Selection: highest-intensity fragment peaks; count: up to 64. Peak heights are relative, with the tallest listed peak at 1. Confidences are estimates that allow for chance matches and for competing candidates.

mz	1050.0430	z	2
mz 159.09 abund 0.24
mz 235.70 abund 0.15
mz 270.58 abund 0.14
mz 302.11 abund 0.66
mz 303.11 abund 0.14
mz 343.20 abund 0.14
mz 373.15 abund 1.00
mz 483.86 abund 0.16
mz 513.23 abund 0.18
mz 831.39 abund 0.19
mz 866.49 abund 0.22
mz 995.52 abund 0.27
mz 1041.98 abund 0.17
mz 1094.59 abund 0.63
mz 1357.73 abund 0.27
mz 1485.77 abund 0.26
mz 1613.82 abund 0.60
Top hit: WDAIGAEYVVESTGLFLTK (90%)
PTMs: none | Elemental formula: C98H147N21O30 | Calculated mass: 2098.0623 Da | Precursor mass error: +4.4 ppm | Intensity explained: 71% | Bonds covered: 7 of 18
Peak assignments: 159.09: imm W | 302.11: b2 | 373.15: b3 | 866.49: y8 | 995.52: y9 | 1094.59: y10 | 1485.77: y13 | 1613.82: y15

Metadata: The protein sample was treated with trypsin for digestion. Instrument | Q Exactive HF.